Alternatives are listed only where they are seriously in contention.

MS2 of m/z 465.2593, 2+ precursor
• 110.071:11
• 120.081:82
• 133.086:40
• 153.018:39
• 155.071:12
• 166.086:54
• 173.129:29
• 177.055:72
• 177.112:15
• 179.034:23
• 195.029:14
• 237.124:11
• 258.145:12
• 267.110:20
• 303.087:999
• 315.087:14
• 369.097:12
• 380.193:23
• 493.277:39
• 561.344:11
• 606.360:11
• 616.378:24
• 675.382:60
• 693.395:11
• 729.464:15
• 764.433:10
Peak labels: 166.09 is y1 +F, 237.12 is y2 +A, 267.11 is b2 +HE, 380.19 is b3 +I, 493.28 is b4 +I, 606.36 is b5 +L, 693.40 is b6 +S, 764.43 is b7 +A, 675.38 is b6-H2O, 110.07 is imm(H), 120.08 is imm(F)
Putative peptide: HEIILSAF
Confidence in the match: confident
PTMs: none
Formula: C44H68N10O12
Error: +2.4 ppm
Matched intensity: 20%
Backbone bonds with an ion: 6 of 7
Species: Homo sapiens
Measured neutral mass: 928.504 Da

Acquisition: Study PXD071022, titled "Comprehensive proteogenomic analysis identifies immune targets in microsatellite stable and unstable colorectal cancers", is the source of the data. The sample is from Homo sapiens. Sample conditions: material: primary tumor tissue (large intestine); clinical group: colorectal adenocarcinoma; extract: HLA class I peptides (W6/32 immunoprecipitation). These peptides were analyzed without prior protease digestion. Which instrument? Orbitrap Ascend.